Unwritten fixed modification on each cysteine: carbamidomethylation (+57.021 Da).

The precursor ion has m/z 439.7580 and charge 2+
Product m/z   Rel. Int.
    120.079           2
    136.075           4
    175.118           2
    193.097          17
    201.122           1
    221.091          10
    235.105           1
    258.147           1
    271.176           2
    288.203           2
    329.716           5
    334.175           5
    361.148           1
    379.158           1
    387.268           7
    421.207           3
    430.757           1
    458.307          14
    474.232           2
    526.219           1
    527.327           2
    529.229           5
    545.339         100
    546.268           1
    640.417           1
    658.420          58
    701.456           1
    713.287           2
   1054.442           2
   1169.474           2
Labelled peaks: {"175.118": "y1", "288.203": "y2", "387.268": "y3", "458.307": "y4", "545.339": "y5", "658.420": "y6", "329.716": "y6 2+", "221.091": "b2", "334.175": "b3", "421.207": "b4", "271.176": "y2-NH3", "527.327": "y5-H2O", "640.417": "y6-H2O", "474.232": "b5-H2O", "193.097": "a2", "201.122": "internal-IS", "136.075": "Y immonium"}
Call: GYISAVLR [almost certain]
PTMs: none; Molecular formula: C40H67N11O11; Calculated mass: 877.5022 Da; Matched intensity: 92%; Bonds covered: 6 of 7; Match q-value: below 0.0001; Species: Sus scrofa; Observed mass: 877.501 Da; Order not shown by the fragments: G1-Y2

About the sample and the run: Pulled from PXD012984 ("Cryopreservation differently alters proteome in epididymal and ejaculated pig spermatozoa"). Sampled organism(s): Sus scrofa domesticus. Recorded for this sample: material: spermatozoa. Digestion was done with trypsin. Mass spectrometer used: TripleTOF 5600.